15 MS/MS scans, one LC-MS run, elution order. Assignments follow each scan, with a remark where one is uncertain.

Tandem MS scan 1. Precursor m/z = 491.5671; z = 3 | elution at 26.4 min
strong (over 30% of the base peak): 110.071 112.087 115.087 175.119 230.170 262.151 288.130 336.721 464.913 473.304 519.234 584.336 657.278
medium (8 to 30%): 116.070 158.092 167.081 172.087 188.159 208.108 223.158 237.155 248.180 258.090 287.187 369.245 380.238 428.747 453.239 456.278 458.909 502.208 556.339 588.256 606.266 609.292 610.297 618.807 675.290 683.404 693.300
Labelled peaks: 175.12 -> y1; 262.15 -> y2; 519.23 -> y4; 606.27 -> y5; 473.30 -> b2; 237.16 -> b2²⁺; 158.09 -> y1-NH3; 502.21 -> y4-NH3; 588.26 -> y5-H2O; 675.29 -> y6-H3PO4; 456.28 -> b2-NH3; 584.34 -> b3-NH3; 683.40 -> b4-NH3; 428.75 -> b6-H3PO4²⁺; 458.91 -> precursor-H3PO4³⁺; 258.09 -> PC(+57.02) internal; 112.09 -> immonium R-NH3; 230.17 -> whole tag
Sequence: (+229.16)-RSQVS(+79.97)SPC(+57.02)SR (prob. 0.50); alternatively (+229.16)-RSQVSS(+79.97)PC(+57.02)SR (prob. 0.50)
Measured neutral mass: 1471.679 Da

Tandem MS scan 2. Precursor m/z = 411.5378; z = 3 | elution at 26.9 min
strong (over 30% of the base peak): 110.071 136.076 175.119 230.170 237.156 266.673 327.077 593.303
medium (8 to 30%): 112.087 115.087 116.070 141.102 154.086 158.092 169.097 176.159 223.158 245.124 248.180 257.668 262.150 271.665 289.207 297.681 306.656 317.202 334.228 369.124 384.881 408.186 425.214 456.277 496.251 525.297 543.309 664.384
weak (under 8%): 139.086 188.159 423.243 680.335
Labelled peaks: 175.12 -> y1; 262.15 -> y2; 425.21 -> y3; 496.25 -> y4; 593.30 -> y5; 317.20 -> b1; 237.16 -> b2²⁺; 158.09 -> y1-NH3; 245.12 -> y2-NH3; 408.19 -> y3-NH3; 456.28 -> b2-NH3; 271.67 -> b3-H3PO4²⁺; 289.21 -> a1; 112.09 -> immonium R-NH3; 136.08 -> immonium Y; 230.17 -> whole tag
Sequence: (+229.16)-SRS(+79.97)PAYSR (prob. 0.99)
Formula: C46[13C]4H83N15[15N]O18P; Error: +0.2 ppm; Measured neutral mass: 1231.592 Da

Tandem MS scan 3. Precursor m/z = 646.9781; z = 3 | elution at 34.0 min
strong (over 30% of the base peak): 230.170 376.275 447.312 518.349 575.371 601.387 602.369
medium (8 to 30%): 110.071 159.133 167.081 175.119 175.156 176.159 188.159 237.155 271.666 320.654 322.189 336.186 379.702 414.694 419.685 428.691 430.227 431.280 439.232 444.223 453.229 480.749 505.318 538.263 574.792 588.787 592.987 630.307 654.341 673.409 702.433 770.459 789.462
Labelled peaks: 376.28 -> y1; 447.31 -> y2; 518.35 -> y3; 237.16 -> b2²⁺; 320.65 -> b3²⁺; 428.69 -> b5²⁺; 601.39 -> y4-CH4SO; 702.43 -> y5-CH4SO; 789.46 -> y6-CH4SO; 271.67 -> b3-H3PO4²⁺; 336.19 -> b4-H3PO4²⁺; 379.70 -> b5-H3PO4²⁺; 419.69 -> b5-H2O²⁺; 444.22 -> b6-H3PO4²⁺; 538.26 -> b8-H3PO4²⁺; 588.79 -> b9-H3PO4²⁺; 230.17 -> whole tag
Sequence: (+229.16)-SRS(+79.97)ESETSTM(+15.99)AAK(+229.16) (prob. 0.85); alternatively (+229.16)-S(+79.97)RSESETSTM(+15.99)AAK(+229.16) (prob. 0.10)
Formula: C69[13C]8H134N19[15N]2O32PS; Error: -2.4 ppm; Measured neutral mass: 1937.912 Da

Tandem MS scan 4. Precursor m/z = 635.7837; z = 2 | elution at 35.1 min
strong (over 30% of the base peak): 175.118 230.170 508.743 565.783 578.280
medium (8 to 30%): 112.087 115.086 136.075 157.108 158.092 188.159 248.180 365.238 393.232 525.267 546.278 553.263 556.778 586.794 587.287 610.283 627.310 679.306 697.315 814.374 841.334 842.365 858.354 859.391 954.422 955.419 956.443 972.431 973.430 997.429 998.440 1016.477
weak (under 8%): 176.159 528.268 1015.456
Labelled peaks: 175.12 -> y1; 393.23 -> b1; 553.26 -> b2; 610.28 -> b3; 157.11 -> y1-H2O; 158.09 -> y1-NH3; 679.31 -> b4-H3PO4; 842.37 -> b5-H3PO4; 365.24 -> a1; 525.27 -> a2; 586.79 -> precursor-H3PO4²⁺; 112.09 -> immonium R-NH3; 136.08 -> immonium Y; 230.17 -> whole tag
Sequence: (+229.16)-YC(+57.02)GS(+79.97)YRR (prob. 0.80); alternatively (+229.16)-YC(+57.02)GSY(+79.97)RR (prob. 0.20)
Measured neutral mass: 1269.553 Da

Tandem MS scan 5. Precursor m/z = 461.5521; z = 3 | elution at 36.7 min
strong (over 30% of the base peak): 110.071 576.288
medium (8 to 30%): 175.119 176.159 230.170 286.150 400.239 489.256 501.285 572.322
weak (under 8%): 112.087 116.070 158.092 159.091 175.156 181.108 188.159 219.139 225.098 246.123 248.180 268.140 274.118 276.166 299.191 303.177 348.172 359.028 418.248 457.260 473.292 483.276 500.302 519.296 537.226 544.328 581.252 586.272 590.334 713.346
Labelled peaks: 175.12 -> y1; 303.18 -> y2; 489.26 -> y3; 576.29 -> y4; 713.35 -> y5; 158.09 -> y1-NH3; 286.15 -> y2-NH3; 348.17 -> y5-H2O²⁺; 400.24 -> b2-H3PO4; 501.29 -> b3-H3PO4; 581.25 -> b3-H2O; 572.32 -> b4-H3PO4; 225.10 -> HS internal; 246.12 -> SW-CO internal; 274.12 -> SW internal; 110.07 -> immonium H; 112.09 -> immonium R-NH3; 159.09 -> immonium W; 230.17 -> whole tag
Sequence: (+229.16)-S(+79.97)TTAHSWQR (prob. 0.40); alternatively (+229.16)-STT(+79.97)AHSWQR (prob. 0.30); alternatively (+229.16)-STTAHS(+79.97)WQR (prob. 0.15); alternatively (+229.16)-ST(+79.97)TAHSWQR (prob. 0.10)
Measured neutral mass: 1381.634 Da

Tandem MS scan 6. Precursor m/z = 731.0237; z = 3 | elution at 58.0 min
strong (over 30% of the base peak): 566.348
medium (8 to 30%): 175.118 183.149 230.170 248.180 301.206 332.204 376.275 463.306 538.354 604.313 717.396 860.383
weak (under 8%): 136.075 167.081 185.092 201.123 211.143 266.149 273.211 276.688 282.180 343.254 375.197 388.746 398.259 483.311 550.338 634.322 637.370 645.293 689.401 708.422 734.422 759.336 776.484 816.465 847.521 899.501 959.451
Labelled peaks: 175.12 -> y1; 375.20 -> y3; 301.21 -> b1; 398.26 -> b2; 566.35 -> b4; 776.48 -> b6; 847.52 -> b7; 645.29 -> y6-H3PO4; 759.34 -> y7-H3PO4; 860.38 -> y8-H3PO4; 959.45 -> y9-H3PO4; 273.21 -> a1; 538.35 -> a4; 183.15 -> PL-CO internal; 201.12 -> VT internal; 211.14 -> PL internal; 266.15 -> PPA internal; 282.18 -> APL internal; 230.17 -> whole tag
Sequence: (+229.16)-APPAPLAASEVTNSNS(+79.97)AER (prob. 0.60); alternatively (+229.16)-APPAPLAASEVTNS(+79.97)NSAER (prob. 0.40)
Measured neutral mass: 2190.049 Da

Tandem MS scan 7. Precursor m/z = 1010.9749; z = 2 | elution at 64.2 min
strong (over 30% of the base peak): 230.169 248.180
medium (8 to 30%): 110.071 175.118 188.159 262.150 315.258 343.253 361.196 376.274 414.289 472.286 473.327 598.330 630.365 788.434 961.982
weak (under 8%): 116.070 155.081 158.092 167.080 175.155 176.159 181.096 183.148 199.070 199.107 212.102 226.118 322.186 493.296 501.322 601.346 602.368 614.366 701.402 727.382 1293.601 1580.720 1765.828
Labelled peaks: 175.12 -> y1; 262.15 -> y2; 472.29 -> y4; 343.25 -> b1; 414.29 -> b2; 501.32 -> b3; 630.37 -> b4; 701.40 -> b5; 788.43 -> b6; 158.09 -> y1-NH3; 598.33 -> y6-H3PO4; 1293.60 -> y13-H3PO4; 1580.72 -> y16-H3PO4; 315.26 -> a1; 473.33 -> a3; 602.37 -> a4; 961.98 -> precursor-H3PO4²⁺; 230.17 -> whole tag
Sequence: (+229.16)-IASEASFSSSEGS(+79.97)PLSR (prob. 0.95)
Formula: C79[13C]4H135N21[15N]O34P; Error: -0.0 ppm; Measured neutral mass: 2019.935 Da

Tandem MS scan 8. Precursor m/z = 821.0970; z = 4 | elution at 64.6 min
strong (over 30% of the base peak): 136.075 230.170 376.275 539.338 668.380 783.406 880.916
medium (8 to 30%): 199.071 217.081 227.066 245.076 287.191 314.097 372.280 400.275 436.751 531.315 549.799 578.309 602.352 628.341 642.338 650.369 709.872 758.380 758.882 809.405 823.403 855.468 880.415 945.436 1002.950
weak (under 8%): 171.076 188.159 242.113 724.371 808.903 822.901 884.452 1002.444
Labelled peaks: 376.28 -> y1; 539.34 -> y2; 668.38 -> y3; 783.41 -> y4; 884.45 -> y5; 287.19 -> b1; 400.28 -> b2; 531.32 -> b3; 602.35 -> b4; 436.75 -> b7²⁺; 549.80 -> b9²⁺; 578.31 -> b10²⁺; 642.34 -> b11²⁺; 650.37 -> y3-H2O; 855.47 -> b7-NH3; 758.38 -> b13-H3PO4²⁺; 822.90 -> b14-H3PO4²⁺; 880.42 -> b15-H3PO4²⁺; 1002.44 -> b17-H3PO4²⁺; 372.28 -> a2; 199.07 -> DT-H2O internal; 217.08 -> DT internal; 227.07 -> ED-H2O internal; 245.08 -> ED internal; 136.08 -> immonium Y; 230.17 -> whole tag; 758.88 -> b13-H3PO4²⁺ 13C; 880.92 -> b15-H3PO4²⁺ 13C; 1002.95 -> b17-H3PO4²⁺ 13C
Sequence: (+229.16)-GLMAGGRPEGQYS(+79.97)EDEDT(+79.97)DTDEYK(+229.16) (prob. 0.95)
Formula: C125[13C]8H205N31[15N]2O57P2S; Error: +0.8 ppm; Measured neutral mass: 3280.359 Da

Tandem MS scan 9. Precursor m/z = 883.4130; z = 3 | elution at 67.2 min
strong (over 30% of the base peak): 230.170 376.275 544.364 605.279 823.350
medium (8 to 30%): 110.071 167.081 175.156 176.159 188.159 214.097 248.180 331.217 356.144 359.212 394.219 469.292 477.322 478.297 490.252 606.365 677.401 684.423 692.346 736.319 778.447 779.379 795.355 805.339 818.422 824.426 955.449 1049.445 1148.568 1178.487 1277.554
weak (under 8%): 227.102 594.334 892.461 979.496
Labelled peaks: 376.28 -> y1; 477.32 -> y2; 606.37 -> y3; 677.40 -> y4; 778.45 -> y5; 331.22 -> b1; 692.35 -> b4; 779.38 -> b5; 892.46 -> b6; 979.50 -> b7; 230.17 -> whole tag
Sequence: (+229.16)-TTMESISNT(+79.97)STQS(+79.97)LTAETK(+229.16) (prob. 0.25); alternatively (+229.16)-TTMESISNTS(+79.97)TQS(+79.97)LTAETK(+229.16) (prob. 0.20); alternatively (+229.16)-TTMESISNTST(+79.97)QS(+79.97)LTAETK(+229.16) (prob. 0.15); alternatively (+229.16)-TTMESISNT(+79.97)ST(+79.97)QSLTAETK(+229.16) (prob. 0.10); alternatively other (prob. 0.30)
Measured neutral mass: 2647.217 Da

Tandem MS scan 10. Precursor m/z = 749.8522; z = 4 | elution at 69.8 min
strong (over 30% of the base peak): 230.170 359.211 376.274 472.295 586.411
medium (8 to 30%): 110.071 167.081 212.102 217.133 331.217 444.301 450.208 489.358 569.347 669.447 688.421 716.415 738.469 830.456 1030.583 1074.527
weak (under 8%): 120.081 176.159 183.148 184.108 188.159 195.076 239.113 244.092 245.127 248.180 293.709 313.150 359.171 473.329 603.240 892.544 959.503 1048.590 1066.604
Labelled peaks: 376.27 -> y1; 489.36 -> y2; 586.41 -> y3; 293.71 -> y3²⁺; 359.21 -> b1; 472.30 -> b2; 569.35 -> b3; 716.42 -> b4; 830.46 -> b5; 959.50 -> b6; 1074.53 -> b7; 669.45 -> y4-H3PO4; 331.22 -> a1; 444.30 -> a2; 688.42 -> a4; 184.11 -> PN-CO internal; 212.10 -> PN internal; 217.13 -> PF-CO internal; 239.11 -> TH internal; 244.09 -> NE internal; 245.13 -> PF internal; 313.15 -> PNT internal; 359.17 -> PFN internal; 450.21 -> PNTH internal; 603.24 -> PFNED internal; 110.07 -> immonium H; 120.08 -> immonium F; 230.17 -> whole tag
Sequence: (+229.16)-EIPFNEDPNPNTHSS(+79.97)GPST(+79.97)PLK(+229.16) (prob. 0.30); alternatively (+229.16)-EIPFNEDPNPNTHS(+79.97)SGPST(+79.97)PLK(+229.16) (prob. 0.30); alternatively (+229.16)-EIPFNEDPNPNT(+79.97)HSSGPST(+79.97)PLK(+229.16) (prob. 0.20); alternatively (+229.16)-EIPFNEDPNPNTHSSGPS(+79.97)T(+79.97)PLK(+229.16) (prob. 0.15)
Measured neutral mass: 2995.380 Da

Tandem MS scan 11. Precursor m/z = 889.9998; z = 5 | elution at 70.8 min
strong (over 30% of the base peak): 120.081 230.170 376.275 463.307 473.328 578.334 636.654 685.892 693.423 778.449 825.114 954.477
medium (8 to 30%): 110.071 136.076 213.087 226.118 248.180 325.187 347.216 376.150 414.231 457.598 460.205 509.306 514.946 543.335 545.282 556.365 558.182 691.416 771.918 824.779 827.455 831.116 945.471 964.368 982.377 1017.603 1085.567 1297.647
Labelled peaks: 376.28 -> y1; 473.33 -> y2; 827.46 -> b5; 414.23 -> b5²⁺; 685.89 -> b8²⁺; 457.60 -> b8³⁺; 771.92 -> b10²⁺; 514.95 -> b10³⁺; 954.48 -> b13²⁺; 636.65 -> b13³⁺; 556.37 -> y3-H3PO4; 693.42 -> y4-H3PO4; 347.22 -> y4-H3PO4²⁺; 1017.60 -> y7-H3PO4; 509.31 -> y7-H3PO4²⁺; 945.47 -> b13-H2O²⁺; 213.09 -> PD internal; 226.12 -> QP internal; 325.19 -> PQV internal; 376.15 -> YDP internal; 110.07 -> immonium H; 120.08 -> immonium F; 136.08 -> immonium Y; 230.17 -> whole tag
Sequence: (+229.16)-TRQPDAK(+229.16)DGDSYDPYDFS(+79.97)DTEEEMPQVHT(+79.97)PK(+229.16) (prob. 0.35); alternatively (+229.16)-TRQPDAK(+229.16)DGDSYDPYDFSDT(+79.97)EEEMPQVHT(+79.97)PK(+229.16) (prob. 0.25); alternatively (+229.16)-TRQPDAK(+229.16)DGDSYDPY(+79.97)DFSDTEEEMPQVHT(+79.97)PK(+229.16) (prob. 0.20); alternatively (+229.16)-TRQPDAK(+229.16)DGDS(+79.97)YDPYDFSDTEEEMPQVHT(+79.97)PK(+229.16) (prob. 0.10)
Measured neutral mass: 4444.963 Da

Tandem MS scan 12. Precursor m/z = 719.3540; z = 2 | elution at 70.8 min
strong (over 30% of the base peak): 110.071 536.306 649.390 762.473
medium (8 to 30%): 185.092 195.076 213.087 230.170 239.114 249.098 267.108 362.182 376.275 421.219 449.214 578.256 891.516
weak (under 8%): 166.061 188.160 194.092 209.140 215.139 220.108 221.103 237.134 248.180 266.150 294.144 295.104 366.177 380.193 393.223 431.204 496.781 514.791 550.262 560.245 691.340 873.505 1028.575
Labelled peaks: 376.28 -> y1; 536.31 -> y2; 649.39 -> y3; 762.47 -> y4; 891.52 -> y5; 1028.58 -> y6; 514.79 -> y6²⁺; 873.51 -> y5-H2O; 213.09 -> b2-H3PO4; 449.21 -> b4-H3PO4; 578.26 -> b5-H3PO4; 691.34 -> b6-H3PO4; 209.14 -> VH-CO internal; 237.13 -> VH internal; 239.11 -> HE-CO internal; 249.10 -> HE-H2O internal; 267.11 -> HE internal; 362.18 -> HEI-H2O internal; 366.18 -> VHE internal; 380.19 -> HEI internal; 110.07 -> immonium H; 230.17 -> whole tag
Sequence: (+42.01)-S(+79.97)TVHEILC(+57.02)K(+229.16) (prob. 0.70); alternatively (+42.01)-ST(+79.97)VHEILC(+57.02)K(+229.16) (prob. 0.25)
Measured neutral mass: 1436.693 Da

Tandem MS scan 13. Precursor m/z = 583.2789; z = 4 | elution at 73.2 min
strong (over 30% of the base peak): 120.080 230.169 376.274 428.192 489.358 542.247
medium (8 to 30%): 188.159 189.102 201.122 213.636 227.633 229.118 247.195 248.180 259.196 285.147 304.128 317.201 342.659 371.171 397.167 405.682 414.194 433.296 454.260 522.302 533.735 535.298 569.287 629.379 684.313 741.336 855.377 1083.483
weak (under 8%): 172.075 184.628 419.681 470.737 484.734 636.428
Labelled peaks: 376.27 -> y1; 489.36 -> y2; 636.43 -> y3; 317.20 -> b1; 454.26 -> b2; 227.63 -> b2²⁺; 569.29 -> b3; 285.15 -> b3²⁺; 684.31 -> b4; 342.66 -> b4²⁺; 741.34 -> b5; 371.17 -> b5²⁺; 855.38 -> b6; 428.19 -> b6²⁺; 484.73 -> b7²⁺; 1083.48 -> b8; 542.25 -> b8²⁺; 419.68 -> b6-NH3²⁺; 533.74 -> b8-NH3²⁺; 201.12 -> ID-CO internal; 229.12 -> ID internal; 120.08 -> immonium F; 230.17 -> whole tag
Sequence: (+229.16)-SHDDGNIDLES(+79.97)DSFLK(+229.16) (prob. 0.55); alternatively (+229.16)-SHDDGNIDLESDS(+79.97)FLK(+229.16) (prob. 0.45)
Measured neutral mass: 2329.086 Da

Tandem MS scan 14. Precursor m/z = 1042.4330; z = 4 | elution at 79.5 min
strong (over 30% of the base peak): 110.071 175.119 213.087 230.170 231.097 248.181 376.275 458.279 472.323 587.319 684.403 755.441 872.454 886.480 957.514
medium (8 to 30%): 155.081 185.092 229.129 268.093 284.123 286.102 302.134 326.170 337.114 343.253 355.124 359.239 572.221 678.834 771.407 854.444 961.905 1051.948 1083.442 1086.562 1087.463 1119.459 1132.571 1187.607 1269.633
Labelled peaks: 175.12 -> y1; 359.24 -> y3; 472.32 -> y4; 684.40 -> y6; 755.44 -> y7; 886.48 -> y8; 957.51 -> y9; 1086.56 -> y10; 1187.61 -> y11; 343.25 -> b1; 458.28 -> b2; 587.32 -> b3; 771.41 -> b5; 872.45 -> b6; 1132.57 -> b8; 1269.63 -> b9; 678.83 -> b10²⁺; 1083.44 -> b17²⁺; 229.13 -> y2-NH3; 854.44 -> b6-H2O; 185.09 -> PS internal; 213.09 -> PD internal; 231.10 -> TE internal; 284.12 -> APD internal; 302.13 -> TEA internal; 326.17 -> PDI internal; 110.07 -> immonium H; 230.17 -> whole tag
Sequence: (+229.16)-IDEPSTPYHSMM(+15.99)GDDEDAC(+57.02)S(+79.97)DTEATEAMAPDILAR (prob. 0.35); alternatively (+229.16)-IDEPSTPYHSM(+15.99)MGDDEDAC(+57.02)S(+79.97)DTEATEAMAPDILAR (prob. 0.35); alternatively (+229.16)-IDEPSTPYHSM(+15.99)MGDDEDAC(+57.02)SDT(+79.97)EATEAMAPDILAR (prob. 0.25)
Measured neutral mass: 4165.703 Da

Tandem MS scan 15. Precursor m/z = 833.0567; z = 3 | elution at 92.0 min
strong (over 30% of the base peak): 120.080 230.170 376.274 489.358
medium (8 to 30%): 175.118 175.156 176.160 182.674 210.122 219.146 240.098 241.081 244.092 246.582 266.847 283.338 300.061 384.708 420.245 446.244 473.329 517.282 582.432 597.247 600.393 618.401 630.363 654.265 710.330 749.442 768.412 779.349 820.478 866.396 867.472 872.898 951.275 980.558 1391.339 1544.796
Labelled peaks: 376.27 -> y1; 489.36 -> y2; 618.40 -> y3; 749.44 -> y4; 820.48 -> y5; 446.24 -> b2; 517.28 -> b3; 630.36 -> b4; 600.39 -> y3-H2O; 779.35 -> b5-H2O; 244.09 -> DQ internal; 230.17 -> whole tag
Sequence: (+229.16)-SEALS(+79.97)S(+79.97)VLDQEEAMEIK(+229.16) (prob. 0.95)
Formula: C94[13C]8H173N21[15N]2O42P2S; Error: -1.2 ppm; Measured neutral mass: 2496.148 Da

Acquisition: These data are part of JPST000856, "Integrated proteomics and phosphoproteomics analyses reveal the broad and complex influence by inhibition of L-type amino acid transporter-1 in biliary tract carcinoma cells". The sample was prepared from Homo sapiens. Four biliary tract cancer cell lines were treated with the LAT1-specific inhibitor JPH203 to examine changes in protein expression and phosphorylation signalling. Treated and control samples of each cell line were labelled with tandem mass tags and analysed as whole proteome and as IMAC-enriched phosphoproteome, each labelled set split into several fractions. Experimental condition: strain: KKU-213; material: biliary tract cancer cells; extract: IMAC phosphopeptide enrichment. Proteins were proteolysed with trypsin. Spectra were acquired on Q Exactive.